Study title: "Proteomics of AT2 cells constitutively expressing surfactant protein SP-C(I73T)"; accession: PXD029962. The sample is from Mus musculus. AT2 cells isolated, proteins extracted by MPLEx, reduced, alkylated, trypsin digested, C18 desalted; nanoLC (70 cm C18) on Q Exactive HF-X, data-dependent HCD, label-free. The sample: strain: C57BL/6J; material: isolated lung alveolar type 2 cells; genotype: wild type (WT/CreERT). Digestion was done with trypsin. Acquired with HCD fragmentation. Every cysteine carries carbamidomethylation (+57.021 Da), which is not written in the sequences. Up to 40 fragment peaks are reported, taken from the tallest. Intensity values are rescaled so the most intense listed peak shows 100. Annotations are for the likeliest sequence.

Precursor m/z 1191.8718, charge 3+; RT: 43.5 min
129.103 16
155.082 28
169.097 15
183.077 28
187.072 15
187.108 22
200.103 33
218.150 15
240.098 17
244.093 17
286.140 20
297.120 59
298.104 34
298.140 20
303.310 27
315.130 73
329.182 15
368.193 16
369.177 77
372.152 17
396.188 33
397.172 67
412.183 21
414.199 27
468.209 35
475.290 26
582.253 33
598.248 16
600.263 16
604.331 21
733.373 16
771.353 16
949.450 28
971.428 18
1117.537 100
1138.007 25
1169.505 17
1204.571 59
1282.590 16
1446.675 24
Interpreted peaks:
218.150 y2 +AK
475.290 y4 +KE
604.331 y5 +E
733.373 y6 +E
949.450 y8 +SE
1117.537 y10 +PA
1204.571 y11 +S
1446.675 y13 +NQ
200.103 b2 +QA
315.130 b3 +D
414.199 b4 +V
600.263 b6 +AD
129.103 y1-H2O
329.182 y3-H2O
183.077 b2-NH3
297.120 b3-H2O
298.104 b3-NH3
396.188 b4-H2O
397.172 b4-NH3
468.209 b5-NH3
582.253 b6-H2O
1169.505 b11-H2O
1282.590 b12-H2O
169.097 internal PA
187.072 internal AD
244.093 internal DQ
286.140 internal ADV
298.140 internal PAE
372.152 internal DQQ
412.183 internal PAEN
598.248 internal PAENGE
Peptide candidates:
1. QADVADQQTTELPAENGETENQSPASEEEKEAK [0.90]
Elemental formula: C144H229N41O65 | Calculated monoisotopic mass: 3572.5874 Da | Precursor error: +1.7 ppm | Share of listed intensity explained: 79% | Protein: Non-histone chromosomal protein HMG-14 (Hmgn1, P18608) | Location: 62-94 | Observed mass: 3572.594 Da | Order taken from the database: Q1-A2, A5-D6, Q7-E20, N21-Q22, P24-A25, S26-E27, K30-E31, A32-K33